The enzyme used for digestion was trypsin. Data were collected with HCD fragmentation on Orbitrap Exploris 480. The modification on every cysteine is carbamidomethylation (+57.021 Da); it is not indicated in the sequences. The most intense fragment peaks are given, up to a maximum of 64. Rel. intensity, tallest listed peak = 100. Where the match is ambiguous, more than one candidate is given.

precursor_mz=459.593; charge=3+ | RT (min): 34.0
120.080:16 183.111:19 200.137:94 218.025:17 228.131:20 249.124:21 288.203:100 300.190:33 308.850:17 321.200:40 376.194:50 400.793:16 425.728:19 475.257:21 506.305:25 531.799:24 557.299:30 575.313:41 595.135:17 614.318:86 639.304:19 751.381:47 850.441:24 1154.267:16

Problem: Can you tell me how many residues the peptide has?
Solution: It has 13 residues.

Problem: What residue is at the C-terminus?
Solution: Arginine, i.e. R.

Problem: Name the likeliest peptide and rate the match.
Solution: {"NLSLVVHGPGDLR": "very high"}

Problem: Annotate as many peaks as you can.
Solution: 288.203 is y2; 557.299 is y5; 614.318 is y6; 751.381 is y7; 376.194 is y7^2+; 850.441 is y8; 425.728 is y8^2+; 475.257 is y9^2+; 531.799 is y10^2+; 575.313 is y11^2+; 228.131 is b2; 200.137 is a2; 300.190 is internal SLV

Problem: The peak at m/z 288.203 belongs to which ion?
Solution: m/z 288.203, ion y2, the last 2 residues (LR), charge 1+.

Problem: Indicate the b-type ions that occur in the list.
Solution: b2.

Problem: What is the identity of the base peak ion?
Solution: For m/z 288.203, the assignment is y2: the last 2 residues (LR), charge 1+.

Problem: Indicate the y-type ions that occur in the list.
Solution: y2, y5, y6, y7, y8, y9, y10 and y11.